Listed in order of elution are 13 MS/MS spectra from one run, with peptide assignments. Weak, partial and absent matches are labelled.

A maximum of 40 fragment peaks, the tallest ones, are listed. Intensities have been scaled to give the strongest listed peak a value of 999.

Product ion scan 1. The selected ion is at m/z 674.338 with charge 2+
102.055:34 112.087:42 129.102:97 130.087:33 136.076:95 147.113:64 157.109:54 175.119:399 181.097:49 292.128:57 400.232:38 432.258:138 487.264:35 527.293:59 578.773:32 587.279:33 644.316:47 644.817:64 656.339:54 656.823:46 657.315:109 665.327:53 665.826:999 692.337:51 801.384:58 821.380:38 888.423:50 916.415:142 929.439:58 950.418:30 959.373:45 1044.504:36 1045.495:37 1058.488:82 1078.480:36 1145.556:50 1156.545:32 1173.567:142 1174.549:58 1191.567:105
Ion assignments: 175.119 is y1+, 432.258 is y3+, 692.337 is y5+, 821.380 is y6+, 950.418 is y7+, 1078.480 is y8+, 1191.567 is y9+, 527.293 is b4+, 656.339 is b5+, 916.415 is b7+, 1044.504 is b8+, 1173.567 is b9+, 587.279 is b9++, 157.109 is y1-H2O+, 1174.549 is y9-NH3+, 578.773 is b9-NH3++, 888.423 is a7+, 1145.556 is a9+, 665.327 is precursor-H2O++, 665.826 is precursor-NH3++, 102.055 is imm. E, 112.087 is imm. R-NH3
Assignment: RIQEEMEKER
Est. probability: 0.99
Chemical formula: C54H94N18O20S; Theoretical neutral mass: 1346.6612 Da; Backbone bonds with an ion: 8 of 9; Residues whose order the peaks leave open: M6-E7
Looks chimeric with: YQEQGGEASPQR [z=2] - 292.128 is b2+, 400.232 is y3+, 487.264 is y4+, 801.384 is y8+, 929.439 is y9+, 1058.488 is y10+

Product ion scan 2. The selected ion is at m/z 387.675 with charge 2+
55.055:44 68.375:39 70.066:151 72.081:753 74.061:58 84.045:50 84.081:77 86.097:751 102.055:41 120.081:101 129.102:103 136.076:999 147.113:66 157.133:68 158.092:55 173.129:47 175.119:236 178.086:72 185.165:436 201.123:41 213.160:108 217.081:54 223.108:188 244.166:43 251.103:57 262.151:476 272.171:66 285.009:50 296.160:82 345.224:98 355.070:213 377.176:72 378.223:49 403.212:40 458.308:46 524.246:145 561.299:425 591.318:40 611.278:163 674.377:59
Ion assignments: no ion series assigned
Assignment: unidentified

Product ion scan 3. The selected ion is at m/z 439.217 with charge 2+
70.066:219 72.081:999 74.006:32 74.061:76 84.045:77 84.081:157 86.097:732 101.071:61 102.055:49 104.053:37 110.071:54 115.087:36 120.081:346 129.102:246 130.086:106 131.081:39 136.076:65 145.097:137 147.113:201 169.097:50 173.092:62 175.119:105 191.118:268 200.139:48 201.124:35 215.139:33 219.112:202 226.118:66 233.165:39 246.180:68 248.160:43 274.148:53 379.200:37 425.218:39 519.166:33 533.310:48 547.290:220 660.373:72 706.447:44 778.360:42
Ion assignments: no ion series assigned
Assignment: no peptide assigned

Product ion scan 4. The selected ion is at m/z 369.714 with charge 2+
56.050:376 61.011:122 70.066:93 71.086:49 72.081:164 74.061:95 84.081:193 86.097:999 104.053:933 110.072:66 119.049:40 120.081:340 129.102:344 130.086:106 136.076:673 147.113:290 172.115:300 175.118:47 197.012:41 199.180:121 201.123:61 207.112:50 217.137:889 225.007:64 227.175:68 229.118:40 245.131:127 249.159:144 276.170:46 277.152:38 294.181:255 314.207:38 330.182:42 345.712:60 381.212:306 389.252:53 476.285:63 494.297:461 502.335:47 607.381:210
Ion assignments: no ion series assigned
Assignment: not identified

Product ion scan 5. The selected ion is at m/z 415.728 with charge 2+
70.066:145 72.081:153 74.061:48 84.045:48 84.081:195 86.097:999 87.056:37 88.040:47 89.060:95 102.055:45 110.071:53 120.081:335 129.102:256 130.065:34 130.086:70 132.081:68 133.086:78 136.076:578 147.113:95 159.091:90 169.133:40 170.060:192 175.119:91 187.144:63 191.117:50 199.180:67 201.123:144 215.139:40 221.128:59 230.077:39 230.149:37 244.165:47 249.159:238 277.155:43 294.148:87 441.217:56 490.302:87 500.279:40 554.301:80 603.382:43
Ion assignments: no ion series assigned
Assignment: no peptide assigned

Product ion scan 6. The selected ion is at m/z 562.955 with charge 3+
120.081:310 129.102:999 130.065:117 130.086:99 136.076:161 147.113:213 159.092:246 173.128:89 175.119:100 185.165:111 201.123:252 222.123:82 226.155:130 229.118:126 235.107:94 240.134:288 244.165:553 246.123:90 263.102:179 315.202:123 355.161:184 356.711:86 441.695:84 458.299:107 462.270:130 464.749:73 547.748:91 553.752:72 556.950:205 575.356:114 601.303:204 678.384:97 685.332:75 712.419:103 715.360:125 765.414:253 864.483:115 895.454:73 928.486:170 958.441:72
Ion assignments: 147.113 is y1+, 244.165 is y2+, 315.202 is y3+, 462.270 is y4+, 575.356 is y5+, 712.419 is y6+, 356.711 is y6++, 928.486 is y8+, 464.749 is y8++, 601.303 is y10++, 715.360 is y12++, 129.102 is y1-H2O+, 130.086 is y1-NH3+, 226.155 is y2-H2O+, 240.134 is b2-H2O+, 355.161 is b3-H2O+, 547.748 is b9-H2O++, 556.950 is precursor-H2O+++, 173.128 is internal-LS-CO, 201.123 is internal-LS, 229.118 is internal-DL, 120.081 is imm. F, 159.092 is imm. W
Assignment: EKDLSWSEHLFAPK
Est. probability: 0.99
Chemical formula: C78H115N19O23; Theoretical neutral mass: 1685.8413 Da; Backbone bonds with an ion: 9 of 13; Residues whose order the peaks leave open: E1-K2, D3-L4, S5-W6, S7-E8

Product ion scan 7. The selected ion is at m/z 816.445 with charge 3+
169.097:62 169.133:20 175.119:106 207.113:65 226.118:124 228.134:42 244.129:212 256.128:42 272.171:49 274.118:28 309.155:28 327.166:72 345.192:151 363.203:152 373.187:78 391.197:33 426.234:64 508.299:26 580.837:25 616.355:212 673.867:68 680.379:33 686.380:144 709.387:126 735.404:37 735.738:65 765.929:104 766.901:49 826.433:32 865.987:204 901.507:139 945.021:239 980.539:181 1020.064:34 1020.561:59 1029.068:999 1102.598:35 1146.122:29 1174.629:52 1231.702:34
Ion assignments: 175.119 is y1+, 508.299 is y4+, 580.837 is y11++, 1231.702 is y12+, 616.355 is y12++, 673.867 is y13++, 709.387 is y14++, 765.929 is y15++, 865.987 is y17++, 901.507 is y18++, 945.021 is y19++, 980.539 is y20++, 1029.068 is y21++, 1102.598 is y22++, 735.404 is y22+++, 1146.122 is y23++, 1174.629 is y24++, 244.129 is b3+, 391.197 is b4+, 1020.064 is y21-H2O++, 1020.561 is y21-NH3++, 226.118 is b3-H2O+, 373.187 is b4-H2O+, 363.203 is a4+, 169.097 is internal-PA, 228.134 is internal-GGL, 256.128 is internal-PAS, 327.166 is internal-PASA, 426.234 is internal-PASAV, 735.738 is y22+++ M+1
Assignment: VGSFPASAVTLADAGGLPATRPVHR
Est. probability: 0.99
Chemical formula: C108H175N33O32; Theoretical neutral mass: 2446.3081 Da; Backbone bonds with an ion: 15 of 24; Residues whose order the peaks leave open: V9-T10, G15-R21, P22-H24

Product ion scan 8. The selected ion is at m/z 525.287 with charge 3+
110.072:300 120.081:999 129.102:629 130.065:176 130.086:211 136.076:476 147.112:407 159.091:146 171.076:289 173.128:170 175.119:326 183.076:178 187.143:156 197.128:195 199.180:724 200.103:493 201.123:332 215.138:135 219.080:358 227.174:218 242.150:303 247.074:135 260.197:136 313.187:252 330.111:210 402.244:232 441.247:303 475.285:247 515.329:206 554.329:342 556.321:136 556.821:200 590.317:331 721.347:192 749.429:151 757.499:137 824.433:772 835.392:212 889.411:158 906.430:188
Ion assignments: no ion series assigned
Assignment: unidentified

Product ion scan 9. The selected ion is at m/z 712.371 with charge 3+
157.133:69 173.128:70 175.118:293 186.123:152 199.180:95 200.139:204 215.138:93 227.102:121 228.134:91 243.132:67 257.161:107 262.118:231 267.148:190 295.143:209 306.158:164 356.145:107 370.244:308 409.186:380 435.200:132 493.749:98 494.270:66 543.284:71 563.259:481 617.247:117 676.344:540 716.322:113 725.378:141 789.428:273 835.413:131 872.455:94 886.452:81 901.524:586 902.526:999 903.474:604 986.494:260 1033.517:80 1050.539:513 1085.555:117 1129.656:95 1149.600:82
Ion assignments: 175.118 is y1+, 306.158 is y2+, 435.200 is y3+, 563.259 is y4+, 676.344 is y5+, 789.428 is y6+, 903.474 is y7+, 1050.539 is y8+, 1149.600 is y9+, 257.161 is b3+, 370.244 is b4+, 725.378 is b7+, 872.455 is b8+, 986.494 is b9+, 493.749 is b9++, 1085.555 is b10+, 543.284 is b10++, 886.452 is y7-NH3+, 1033.517 is y8-NH3+, 186.123 is internal-GK, 200.139 is internal-NL-CO, 227.102 is internal-PE, 228.134 is internal-NL, 262.118 is internal-FN, 356.145 is internal-PEE, 716.322 is internal-PEEFNV
Assignment: AGKIPEEFNVFNLIQEMR
Est. probability: 0.99
Chemical formula: C96H151N25O28S; Theoretical neutral mass: 2134.0881 Da; Backbone bonds with an ion: 13 of 17; Residues whose order the peaks leave open: A1-K3, P5-E7

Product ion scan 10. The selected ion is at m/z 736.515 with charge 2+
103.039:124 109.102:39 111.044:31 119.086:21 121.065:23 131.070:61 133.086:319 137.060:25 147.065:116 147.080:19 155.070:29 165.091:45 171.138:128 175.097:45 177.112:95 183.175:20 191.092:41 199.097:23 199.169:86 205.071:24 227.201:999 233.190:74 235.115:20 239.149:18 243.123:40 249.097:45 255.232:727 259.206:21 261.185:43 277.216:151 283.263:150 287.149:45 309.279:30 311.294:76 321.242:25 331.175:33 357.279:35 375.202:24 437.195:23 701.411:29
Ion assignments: no ion series assigned
Assignment: no reliable match

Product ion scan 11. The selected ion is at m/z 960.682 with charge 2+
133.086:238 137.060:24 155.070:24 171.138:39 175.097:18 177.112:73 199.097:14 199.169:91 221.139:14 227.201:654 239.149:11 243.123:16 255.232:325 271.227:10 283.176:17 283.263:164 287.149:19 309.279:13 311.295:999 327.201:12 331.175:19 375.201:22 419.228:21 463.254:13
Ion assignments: no ion series assigned
Assignment: unidentified

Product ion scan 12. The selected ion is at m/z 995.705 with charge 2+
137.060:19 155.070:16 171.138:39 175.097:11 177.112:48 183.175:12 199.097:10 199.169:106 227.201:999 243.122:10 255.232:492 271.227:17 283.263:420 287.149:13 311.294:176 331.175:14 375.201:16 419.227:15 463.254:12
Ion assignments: no ion series assigned
Assignment: not identified

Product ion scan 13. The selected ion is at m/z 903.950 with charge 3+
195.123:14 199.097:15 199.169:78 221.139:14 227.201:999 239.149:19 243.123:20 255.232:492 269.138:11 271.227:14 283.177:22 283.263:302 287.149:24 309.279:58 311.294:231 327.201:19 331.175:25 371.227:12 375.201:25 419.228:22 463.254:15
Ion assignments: no ion series assigned
Assignment: unidentified

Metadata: The study covers Homo sapiens and Mus musculus. The proteins had been digested by trypsin. The instrument in this experiment was Q Exactive.